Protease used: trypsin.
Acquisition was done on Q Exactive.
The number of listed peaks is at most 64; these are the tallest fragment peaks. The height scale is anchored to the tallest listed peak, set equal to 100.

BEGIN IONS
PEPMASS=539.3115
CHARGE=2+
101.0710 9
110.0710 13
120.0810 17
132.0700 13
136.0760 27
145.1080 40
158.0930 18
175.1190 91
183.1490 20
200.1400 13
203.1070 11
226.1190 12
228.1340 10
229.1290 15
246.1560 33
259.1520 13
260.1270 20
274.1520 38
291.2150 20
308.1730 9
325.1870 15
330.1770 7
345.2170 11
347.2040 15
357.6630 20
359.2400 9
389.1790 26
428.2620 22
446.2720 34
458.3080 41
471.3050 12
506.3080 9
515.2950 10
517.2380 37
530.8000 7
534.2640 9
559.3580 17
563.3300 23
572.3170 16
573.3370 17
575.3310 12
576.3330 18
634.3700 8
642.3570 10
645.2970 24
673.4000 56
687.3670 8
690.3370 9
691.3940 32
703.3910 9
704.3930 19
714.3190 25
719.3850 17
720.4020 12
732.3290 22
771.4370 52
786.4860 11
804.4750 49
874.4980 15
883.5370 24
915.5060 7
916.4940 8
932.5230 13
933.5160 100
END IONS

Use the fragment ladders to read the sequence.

With a charge of 2+, the precursor at m/z 539.3115 amounts to 1076.608 Da as a neutral molecule.

y series from the C-terminal end, starting value H2O + H+ (19.018):
y1 175.1190: +156.1012 = R
y2 246.1560: +71.0370 = A
y3 359.2400: +113.0840 = L/I
y4 506.3080: +147.0680 = F
y5 563.3300: +57.0220 = G
y6 691.3940: +128.0640 = Q
y7 804.4750: +113.0810 = L/I
How far from the last y ion to MH+? 273.14 = E with the terminal +144.10

From a start of one proton (1.007), the b ions read from the N-terminal end:
b1 274.1520: +273.1447 = E with the terminal +144.10
b3 515.2950: +241.1430 = a gap that may be L/I + Q (this step gives no order)
b4 572.3170: +57.0220 = G
b5 719.3850: +147.0680 = F
The whole peptide (MH+ - H2O) lies 340.22 above the last b ion, matching an open gap

[+144.1021]-ELQGFIAR is the matched peptide, and its calculated mass is 1076.610 Da. The ladders do not distinguish L from I.

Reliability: secure
Labelled peaks: y1 175.12, y2 246.16, y3 359.24, y4 506.31, y5 563.33, y6 691.39, y7 804.48, b1 274.15, b3 515.30, b4 572.32, b5 719.39, y1-17 158.09, y2-17 229.13, precursor-17(2+) 530.80, Imm-Q 101.07, Imm-F 120.08, intact tag 145.11